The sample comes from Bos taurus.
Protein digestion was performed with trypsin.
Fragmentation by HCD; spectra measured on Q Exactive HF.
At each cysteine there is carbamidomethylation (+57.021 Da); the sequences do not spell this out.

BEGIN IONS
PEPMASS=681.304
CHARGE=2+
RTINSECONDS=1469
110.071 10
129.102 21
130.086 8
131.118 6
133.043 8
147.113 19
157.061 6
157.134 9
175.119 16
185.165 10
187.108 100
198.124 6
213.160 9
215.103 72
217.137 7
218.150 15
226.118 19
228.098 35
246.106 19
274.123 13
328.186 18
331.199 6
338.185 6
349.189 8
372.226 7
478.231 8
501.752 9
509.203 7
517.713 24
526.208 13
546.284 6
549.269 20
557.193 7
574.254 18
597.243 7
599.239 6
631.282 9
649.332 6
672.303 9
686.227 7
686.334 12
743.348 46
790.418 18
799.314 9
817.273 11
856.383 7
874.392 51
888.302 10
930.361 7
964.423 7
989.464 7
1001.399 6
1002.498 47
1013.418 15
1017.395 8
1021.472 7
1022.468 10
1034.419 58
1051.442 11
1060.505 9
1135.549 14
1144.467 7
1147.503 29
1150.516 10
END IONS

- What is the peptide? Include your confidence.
  DVLCMGHAEMAK (very strong)

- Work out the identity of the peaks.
  y1 (147.113) | y2 (218.150) | y3 (349.189) | y4 (478.231) | y5 (549.269) | y6 (686.334) | y7 (743.348) | y8 (874.392) | y9 (1034.419) | y9++ (517.713) | y10 (1147.503) | y10++ (574.254) | b2 (215.103) | b3 (328.186) | b9 (1013.418) | b10 (1144.467) | y1-H2O (129.102) | y1-NH3 (130.086) | y8-H2O (856.383) | y9-NH3 (1017.395) | y9-NH3++ (509.203) | b11-H2O++ (599.239) | a2 (187.108) | precursor-H2O++ (672.303) | int. VL-CO (185.165) | int. VL (213.160) | int. LC (274.123) | imm(H) (110.071) | imm(C(cam)) (133.043)

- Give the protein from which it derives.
  6-phosphogluconate dehydrogenase, decarboxylating (PGD, A0A3S5ZPM3), residues 283 to 294.

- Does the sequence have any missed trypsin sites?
  None present.